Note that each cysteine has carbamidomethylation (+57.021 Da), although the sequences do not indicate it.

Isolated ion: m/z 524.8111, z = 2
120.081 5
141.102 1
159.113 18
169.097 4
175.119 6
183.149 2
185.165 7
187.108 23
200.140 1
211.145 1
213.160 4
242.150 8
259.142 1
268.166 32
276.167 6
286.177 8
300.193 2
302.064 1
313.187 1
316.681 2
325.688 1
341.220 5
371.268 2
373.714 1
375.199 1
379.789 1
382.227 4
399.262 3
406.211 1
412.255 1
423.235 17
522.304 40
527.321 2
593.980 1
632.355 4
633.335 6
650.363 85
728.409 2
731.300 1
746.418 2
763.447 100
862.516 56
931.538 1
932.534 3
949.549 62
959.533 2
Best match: VSVLQVFTR
Estimated confidence: 0.99
Modifications: none | Elemental formula: C48H81N13O13 | Calculated mass: 1047.6077 Da | Explained intensity: 96% | Bonds covered: 8 of 8 | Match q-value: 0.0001 | Protein match: Transient receptor potential cation channel subfamily A member 1 isoform X1 (LOC113508425, A0A7E5X4C3) | Precursor neutral mass: 1047.608 Da | Order not fixed by the main ion series: none
What each peak is:
763.447  y6
650.363  y5
949.549  y8
862.516  y7
522.304  y4
268.166  b3-H2O
187.108  b2
159.113  a2
423.235  y3
286.177  b3
242.150  int(LQ)
185.165  int(VL-CO)
276.167  y2
175.119  y1
633.335  y5-NH3
120.081  Imm-F
341.220  int(VLQ)
382.227  y6^2+
213.160  int(VL)
169.097  b2-H2O
632.355  y5-H2O
399.262  b4
300.193  int(SVL)
371.268  a4
527.321  b5
316.681  y5-H2O^2+
746.418  y6-NH3
931.538  y8-H2O
406.211  y3-NH3
259.142  y2-NH3
325.688  y5^2+
373.714  y6-NH3^2+

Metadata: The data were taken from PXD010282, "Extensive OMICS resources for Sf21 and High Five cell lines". Species in the dataset: Spodoptera frugiperda and Trichoplusia ni. Sample details: strain: High Five; material: cells; extract: tryptic peptides, high pH reversed-phase prefractionated; method: MaxQuant Andromeda peak list, HCD FTMS. Proteolysis: trypsin. The peak lists were processed by MaxQuant, which moves fragments of known charge to their 1+ m/z.